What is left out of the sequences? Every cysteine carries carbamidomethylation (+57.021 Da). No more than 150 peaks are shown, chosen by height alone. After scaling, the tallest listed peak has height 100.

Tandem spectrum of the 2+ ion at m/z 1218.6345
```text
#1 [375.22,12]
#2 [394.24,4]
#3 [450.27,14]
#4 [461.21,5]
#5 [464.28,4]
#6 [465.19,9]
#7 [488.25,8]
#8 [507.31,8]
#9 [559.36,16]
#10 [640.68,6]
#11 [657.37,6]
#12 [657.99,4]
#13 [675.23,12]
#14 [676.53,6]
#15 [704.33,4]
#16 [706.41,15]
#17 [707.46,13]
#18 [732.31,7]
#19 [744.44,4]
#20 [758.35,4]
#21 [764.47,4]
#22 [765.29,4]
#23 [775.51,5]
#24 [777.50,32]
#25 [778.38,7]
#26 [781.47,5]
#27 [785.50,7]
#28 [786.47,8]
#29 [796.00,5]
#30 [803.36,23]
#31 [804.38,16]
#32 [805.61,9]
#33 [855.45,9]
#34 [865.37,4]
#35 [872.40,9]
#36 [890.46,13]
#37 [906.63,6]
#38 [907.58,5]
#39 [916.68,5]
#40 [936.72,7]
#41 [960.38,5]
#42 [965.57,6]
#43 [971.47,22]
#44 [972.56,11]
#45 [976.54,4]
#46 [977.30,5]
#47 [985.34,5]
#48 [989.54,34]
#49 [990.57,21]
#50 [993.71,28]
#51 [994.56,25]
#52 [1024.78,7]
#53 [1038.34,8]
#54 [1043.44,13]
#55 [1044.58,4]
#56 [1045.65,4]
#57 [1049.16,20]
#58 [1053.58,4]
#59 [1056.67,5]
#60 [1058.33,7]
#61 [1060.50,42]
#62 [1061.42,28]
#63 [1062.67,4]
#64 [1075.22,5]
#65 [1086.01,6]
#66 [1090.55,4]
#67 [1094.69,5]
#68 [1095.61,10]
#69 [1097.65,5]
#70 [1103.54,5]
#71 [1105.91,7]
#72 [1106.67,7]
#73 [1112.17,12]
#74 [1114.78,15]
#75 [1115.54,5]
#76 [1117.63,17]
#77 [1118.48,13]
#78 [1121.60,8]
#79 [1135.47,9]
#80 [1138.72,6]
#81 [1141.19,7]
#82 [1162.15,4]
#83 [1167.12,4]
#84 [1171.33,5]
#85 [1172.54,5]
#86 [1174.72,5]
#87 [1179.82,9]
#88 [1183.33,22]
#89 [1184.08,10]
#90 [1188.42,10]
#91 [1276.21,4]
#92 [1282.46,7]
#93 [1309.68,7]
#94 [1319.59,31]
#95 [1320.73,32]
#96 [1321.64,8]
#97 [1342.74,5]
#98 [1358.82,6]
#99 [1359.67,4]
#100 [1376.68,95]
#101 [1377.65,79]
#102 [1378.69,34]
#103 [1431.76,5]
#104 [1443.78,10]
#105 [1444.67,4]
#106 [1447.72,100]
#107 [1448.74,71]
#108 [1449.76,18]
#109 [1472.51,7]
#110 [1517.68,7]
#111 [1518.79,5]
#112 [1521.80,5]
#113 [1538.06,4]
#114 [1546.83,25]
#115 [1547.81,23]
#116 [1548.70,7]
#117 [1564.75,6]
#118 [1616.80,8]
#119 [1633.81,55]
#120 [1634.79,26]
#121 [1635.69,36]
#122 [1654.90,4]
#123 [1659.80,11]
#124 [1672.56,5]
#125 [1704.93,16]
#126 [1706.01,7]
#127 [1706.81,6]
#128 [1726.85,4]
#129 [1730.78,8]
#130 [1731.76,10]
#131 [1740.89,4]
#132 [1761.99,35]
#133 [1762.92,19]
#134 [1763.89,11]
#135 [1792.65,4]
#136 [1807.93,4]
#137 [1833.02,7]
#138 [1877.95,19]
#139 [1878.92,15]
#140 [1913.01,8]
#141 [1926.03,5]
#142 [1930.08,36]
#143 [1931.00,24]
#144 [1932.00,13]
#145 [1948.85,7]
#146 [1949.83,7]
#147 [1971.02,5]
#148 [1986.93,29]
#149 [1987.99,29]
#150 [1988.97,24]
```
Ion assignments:
y3 +TVR 375.22
y4 +I 488.25
y5 +A 559.36
y6 +F 706.41
y7 +A 777.50
y8 +E 906.63
y10 +TS 1094.69
y12 +PQ 1319.59
y13 +G 1376.68
y14 +A 1447.72
y15 +V 1546.83
y16 +S 1633.81
y17 +A 1704.93
y18 +G 1761.99
y19 +A 1833.02
y20 +P 1930.08
y21 +G 1986.93
y23++ +LQ 1114.78
y24++ +H 1183.33
b4 450.27
b5 +G 507.31
b7 +PA 675.23
b8 +G 732.31
b9 +A 803.36
b10 +S 890.46
b11 +V 989.54
b12 +A 1060.50
b13 +G 1117.63
b15 +PQ 1342.74
b16 +T 1443.78
b18 +SE 1659.80
b19 +A 1730.78
b20 +F 1877.95
b21 +A 1948.85
y9-NH3 976.54
y13-H2O 1358.82
y16-NH3 1616.80
y20-NH3 1913.01
y22-H2O++ 1049.16
b7-H2O 657.37
b9-H2O 785.50
b9-NH3 786.47
b10-H2O 872.40
b11-H2O 971.47
b12-NH3 1043.44
a8 704.33
a9 775.51
y7 isotope 778.38
b11 isotope 990.57
b12-NH3 isotope 1044.58
b12 isotope 1061.42
b13 isotope 1118.48
y13 isotope 1377.65
b16 isotope 1444.67
y14 isotope 1448.74
y15 isotope 1547.81
y16 isotope 1634.79
y17 isotope 1706.01
b19 isotope 1731.76
y18 isotope 1762.92
b20 isotope 1878.92
b21 isotope 1949.83
y21 isotope 1987.99
Putative peptide: AHLQGPAGASVAGPQTSEAFAITVR (confident)
Modifications: none | Precursor mass error: -0.5 ppm | Explained intensity: 64% | Cleavages seen: 20 of 24 | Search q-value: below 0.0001 | Protein: Chondroitin sulfate proteoglycan 4 (CSPG4, Q6UVK1) | Protein's organism: Homo sapiens | Observed mass: 2435.254 Da

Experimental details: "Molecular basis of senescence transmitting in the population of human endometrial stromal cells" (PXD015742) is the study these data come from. This one is from Homo sapiens. Recorded for this sample: strain: endometrial stromal cells from menstrual blood; material: conditioned medium (secretome); treatment: sublethal H2O2 oxidative stress (senescent); time: 7 days after oxidative stress; medium: serum-free DMEM/F12, 16 h conditioning. The protease used was trypsin. Acquisition was done on LTQ Orbitrap Velos. Fragment tolerance: 0.5 m/z.